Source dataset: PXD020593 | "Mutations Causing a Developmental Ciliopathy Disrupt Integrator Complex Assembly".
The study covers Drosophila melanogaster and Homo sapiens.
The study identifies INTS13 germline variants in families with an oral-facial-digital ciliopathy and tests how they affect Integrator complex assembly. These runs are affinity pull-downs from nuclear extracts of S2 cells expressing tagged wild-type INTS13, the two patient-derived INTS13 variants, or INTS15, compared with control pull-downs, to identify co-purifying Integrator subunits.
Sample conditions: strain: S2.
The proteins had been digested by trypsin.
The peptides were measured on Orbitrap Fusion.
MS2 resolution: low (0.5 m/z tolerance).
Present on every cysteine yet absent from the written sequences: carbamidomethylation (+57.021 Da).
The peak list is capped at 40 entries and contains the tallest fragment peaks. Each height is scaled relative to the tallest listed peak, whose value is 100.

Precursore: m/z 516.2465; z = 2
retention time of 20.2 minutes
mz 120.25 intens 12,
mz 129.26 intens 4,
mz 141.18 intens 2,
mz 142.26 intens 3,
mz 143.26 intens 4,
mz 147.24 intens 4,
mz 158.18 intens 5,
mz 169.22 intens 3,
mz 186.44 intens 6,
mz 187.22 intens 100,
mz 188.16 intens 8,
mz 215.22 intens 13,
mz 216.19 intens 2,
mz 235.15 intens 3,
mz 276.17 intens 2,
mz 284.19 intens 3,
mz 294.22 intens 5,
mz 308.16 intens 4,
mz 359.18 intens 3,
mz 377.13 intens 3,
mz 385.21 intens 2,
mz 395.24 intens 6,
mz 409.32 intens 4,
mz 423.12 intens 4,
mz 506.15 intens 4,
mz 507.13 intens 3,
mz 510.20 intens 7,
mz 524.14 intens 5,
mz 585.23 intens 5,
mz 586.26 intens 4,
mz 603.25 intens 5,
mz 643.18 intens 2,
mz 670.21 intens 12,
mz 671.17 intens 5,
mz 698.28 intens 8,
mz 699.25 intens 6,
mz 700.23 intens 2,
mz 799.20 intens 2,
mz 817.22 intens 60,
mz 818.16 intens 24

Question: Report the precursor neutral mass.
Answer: 1030.478 Da, found by subtracting 1.00728 from the m/z and multiplying the difference by 2.

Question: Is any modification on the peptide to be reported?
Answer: No, none to report.

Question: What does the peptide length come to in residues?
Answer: The peptide is 8 residues long.

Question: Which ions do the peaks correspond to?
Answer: 147.24 y1 +K, 294.22 y2 +F, 395.24 y3 +T, 510.20 y4 +D, 670.21 y5 +C, 817.22 y6 +F, 409.32 y6++, 215.22 b2 +TI, 276.17 y2-H2O, 187.22 a2, 120.25 immonium F, 671.17 y5 13C, 818.16 y6 13C

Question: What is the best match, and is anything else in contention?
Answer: TIFCDTFK (confidence 0.99)

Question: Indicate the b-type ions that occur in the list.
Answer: b2.

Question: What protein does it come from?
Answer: Activator 1 subunit 5 (RfC3, Q9VKW3, Drosophila melanogaster), residues 104 to 111.